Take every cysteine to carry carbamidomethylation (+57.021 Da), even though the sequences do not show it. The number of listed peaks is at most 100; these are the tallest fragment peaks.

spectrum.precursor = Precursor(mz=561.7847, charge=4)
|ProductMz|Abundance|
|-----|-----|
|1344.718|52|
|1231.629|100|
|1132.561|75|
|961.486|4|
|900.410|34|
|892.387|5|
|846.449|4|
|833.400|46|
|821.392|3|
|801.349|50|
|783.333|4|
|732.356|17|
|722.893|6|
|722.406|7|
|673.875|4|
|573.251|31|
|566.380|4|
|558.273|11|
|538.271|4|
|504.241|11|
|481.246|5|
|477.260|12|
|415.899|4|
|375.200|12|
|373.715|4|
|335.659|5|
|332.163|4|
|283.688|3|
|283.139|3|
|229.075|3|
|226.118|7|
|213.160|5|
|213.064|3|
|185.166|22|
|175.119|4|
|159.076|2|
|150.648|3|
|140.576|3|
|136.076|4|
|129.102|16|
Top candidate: DKDDVPMVLVGNKTDLEAER (confidence 0.95)
Chemical formula: C94H158N26O35S
Theoretical neutral mass: 2243.1104 Da
Error: -0.3 ppm
Backbone bonds with an ion: 13 of 19
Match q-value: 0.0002
Protein's organism: Trichoplusia ni
Neutral mass: 2243.110 Da
Assigned peaks:
y1: 175.119
y3: 375.200
y4: 504.241
y6: 732.356
y7: 833.400
y8: 961.486
y8++: 481.246
y9++: 538.271
y10: 1132.561
y11: 1231.629
y12: 1344.718
y13++: 722.406
b5: 573.251
b6++: 335.659
b7: 801.349
b8: 900.410
y10-NH3++: 558.273
b2-H2O: 226.118
b7-H2O: 783.333
int. VL-CO: 185.166
int. VL: 213.160

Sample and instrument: Organisms in this study: Spodoptera frugiperda and Trichoplusia ni. The proteins were cleaved with trypsin. Peaks come from MaxQuant's processed lists, in which most multiply charged fragments are given as 1+.